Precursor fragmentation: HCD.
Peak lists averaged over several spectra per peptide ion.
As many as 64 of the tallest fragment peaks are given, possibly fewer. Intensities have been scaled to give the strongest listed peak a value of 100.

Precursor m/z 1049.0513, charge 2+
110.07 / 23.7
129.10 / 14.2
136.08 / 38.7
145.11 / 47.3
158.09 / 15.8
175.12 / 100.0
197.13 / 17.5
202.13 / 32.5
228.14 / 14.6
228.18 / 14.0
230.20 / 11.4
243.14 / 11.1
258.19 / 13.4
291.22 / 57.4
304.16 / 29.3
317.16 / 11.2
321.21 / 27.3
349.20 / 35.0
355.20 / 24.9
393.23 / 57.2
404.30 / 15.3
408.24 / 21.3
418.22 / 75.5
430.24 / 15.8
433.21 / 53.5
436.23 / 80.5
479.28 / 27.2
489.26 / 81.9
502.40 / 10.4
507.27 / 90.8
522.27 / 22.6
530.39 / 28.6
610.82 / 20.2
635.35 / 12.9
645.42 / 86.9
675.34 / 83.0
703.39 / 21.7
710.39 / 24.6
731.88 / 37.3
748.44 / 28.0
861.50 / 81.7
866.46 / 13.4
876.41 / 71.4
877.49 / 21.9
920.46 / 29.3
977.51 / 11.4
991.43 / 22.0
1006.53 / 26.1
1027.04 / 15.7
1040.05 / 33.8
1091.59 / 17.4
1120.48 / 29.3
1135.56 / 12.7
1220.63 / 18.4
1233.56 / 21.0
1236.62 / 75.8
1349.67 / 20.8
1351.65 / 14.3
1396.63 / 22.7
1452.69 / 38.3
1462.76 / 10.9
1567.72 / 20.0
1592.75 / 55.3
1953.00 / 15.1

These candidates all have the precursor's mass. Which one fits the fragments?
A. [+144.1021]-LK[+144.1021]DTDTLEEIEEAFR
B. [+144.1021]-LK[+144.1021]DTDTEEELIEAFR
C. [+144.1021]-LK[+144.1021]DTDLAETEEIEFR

B: [+144.1021]-LK[+144.1021]DTDTEEELIEAFR. Compare the matched b and y ions: 13 for A, 24 for B and 10 for C.

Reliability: 0.99
Explained peaks:
* 175.12 = y1
* 645.42 = b3
* 675.34 = b9²⁺
* 861.50 = b5
* 1236.62 = y10
* 393.23 = y3
* 145.11 = intact tag
* 1452.69 = y12
* 731.88 = b10²⁺
* 1040.05 = p-H2O²⁺
* 920.46 = y14²⁺
* 530.39 = b2
* 748.44 = y6
* 1006.53 = y8
* 522.27 = y4
* 877.49 = y7
* 1349.67 = b9
* 610.82 = b8²⁺
* 1567.72 = y13
* 1220.63 = b8
* 1091.59 = b7
* 158.09 = y1-NH3
* 430.24 = y7-H2O²⁺
* 1351.65 = y11
* 258.19 = b1
* 635.35 = y5
* 1135.56 = y9
* 230.20 = a1
* 243.14 = internal-EL
* 1462.76 = b10
* 502.40 = a2